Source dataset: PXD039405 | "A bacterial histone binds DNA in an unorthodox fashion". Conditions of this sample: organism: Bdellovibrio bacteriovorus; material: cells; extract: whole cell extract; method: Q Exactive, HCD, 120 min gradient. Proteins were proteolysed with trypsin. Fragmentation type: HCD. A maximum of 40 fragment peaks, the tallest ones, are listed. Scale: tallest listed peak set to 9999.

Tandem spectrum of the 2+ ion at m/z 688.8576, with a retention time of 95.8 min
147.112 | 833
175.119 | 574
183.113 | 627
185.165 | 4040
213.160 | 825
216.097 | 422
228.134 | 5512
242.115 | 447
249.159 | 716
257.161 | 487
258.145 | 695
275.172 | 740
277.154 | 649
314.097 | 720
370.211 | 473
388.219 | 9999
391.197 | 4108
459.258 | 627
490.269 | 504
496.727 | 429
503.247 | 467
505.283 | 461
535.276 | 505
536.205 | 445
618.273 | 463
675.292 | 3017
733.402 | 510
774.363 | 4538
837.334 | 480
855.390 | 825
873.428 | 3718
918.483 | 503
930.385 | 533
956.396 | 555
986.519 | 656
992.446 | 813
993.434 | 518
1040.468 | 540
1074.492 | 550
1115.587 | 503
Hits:
1. LNYLVVGDDPGSK 0.99
PTMs: none | Molecular formula: C61H97N15O21 | Species: Bdellovibrio bacteriovorus | Observed mass: 1375.701 Da | Stretches of unproven order: L1-N2, P10-S12
Marked peaks: y1 at 147.11, internal-LV-CO at 185.17, internal-LV at 213.16, b2 at 228.13, internal-PGS at 242.12, internal-YL-CO at 249.16, internal-YL at 277.15, y4-H2O at 370.21, y4 at 388.22, b3 at 391.20, internal-NYLV at 490.27, y5 at 503.25, y6 at 618.27, y7 at 675.29, y8 at 774.36, y9 at 873.43, y10 at 986.52